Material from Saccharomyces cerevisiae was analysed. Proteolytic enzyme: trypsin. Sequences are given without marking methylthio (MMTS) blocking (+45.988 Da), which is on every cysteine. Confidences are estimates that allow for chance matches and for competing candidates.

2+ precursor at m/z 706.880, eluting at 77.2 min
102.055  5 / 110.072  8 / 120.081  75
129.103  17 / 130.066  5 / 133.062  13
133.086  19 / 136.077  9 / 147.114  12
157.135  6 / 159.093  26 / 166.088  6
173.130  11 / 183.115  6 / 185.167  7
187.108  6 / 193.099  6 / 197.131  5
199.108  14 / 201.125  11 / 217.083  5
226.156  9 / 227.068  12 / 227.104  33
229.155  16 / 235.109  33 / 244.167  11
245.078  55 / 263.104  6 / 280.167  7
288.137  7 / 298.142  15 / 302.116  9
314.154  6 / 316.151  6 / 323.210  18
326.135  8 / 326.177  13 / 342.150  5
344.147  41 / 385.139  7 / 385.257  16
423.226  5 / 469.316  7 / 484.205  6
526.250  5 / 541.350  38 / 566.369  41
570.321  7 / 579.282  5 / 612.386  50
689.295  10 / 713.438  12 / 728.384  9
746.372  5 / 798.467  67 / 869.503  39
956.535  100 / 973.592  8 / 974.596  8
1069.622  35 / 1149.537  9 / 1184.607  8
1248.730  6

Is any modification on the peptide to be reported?
None to report.

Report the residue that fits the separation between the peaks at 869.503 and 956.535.
A difference of 87.032 is observed; it matches serine (S), residue mass 87.032.

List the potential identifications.
EDVLSAWAGVRPL
Estimated confidence: near certain, 99%

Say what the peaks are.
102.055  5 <a1> / 110.072  8 <n/a> / 120.081  75 <n/a>
129.103  17 <n/a> / 130.066  5 <n/a> / 133.062  13 <n/a>
133.086  19 <n/a> / 136.077  9 <n/a> / 147.114  12 <n/a>
157.135  6 <n/a> / 159.093  26 <Imm-W> / 166.088  6 <n/a>
173.130  11 <int LS-CO> / 183.115  6 <int LS-H2O> / 185.167  7 <n/a>
187.108  6 <n/a> / 193.099  6 <n/a> / 197.131  5 <n/a>
199.108  14 <n/a> / 201.125  11 <int LS> / 217.083  5 <a2>
226.156  9 <n/a> / 227.068  12 <b2-H2O> / 227.104  33 <n/a>
229.155  16 <y2> / 235.109  33 <n/a> / 244.167  11 <n/a>
245.078  55 <b2> / 263.104  6 <n/a> / 280.167  7 <n/a>
288.137  7 <n/a> / 298.142  15 <n/a> / 302.116  9 <n/a>
314.154  6 <n/a> / 316.151  6 <a3> / 323.210  18 <n/a>
326.135  8 <b3-H2O> / 326.177  13 <n/a> / 342.150  5 <n/a>
344.147  41 <b3> / 385.139  7 <n/a> / 385.257  16 <y3>
423.226  5 <n/a> / 469.316  7 <n/a> / 484.205  6 <n/a>
526.250  5 <b5-H2O> / 541.350  38 <y5> / 566.369  41 <n/a>
570.321  7 <n/a> / 579.282  5 <n/a> / 612.386  50 <y6>
689.295  10 <n/a> / 713.438  12 <n/a> / 728.384  9 <n/a>
746.372  5 <n/a> / 798.467  67 <y7> / 869.503  39 <y8>
956.535  100 <y9> / 973.592  8 <n/a> / 974.596  8 <n/a>
1069.622  35 <y10> / 1149.537  9 <n/a> / 1184.607  8 <b11>
1248.730  6 <n/a>

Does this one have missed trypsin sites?
None were missed.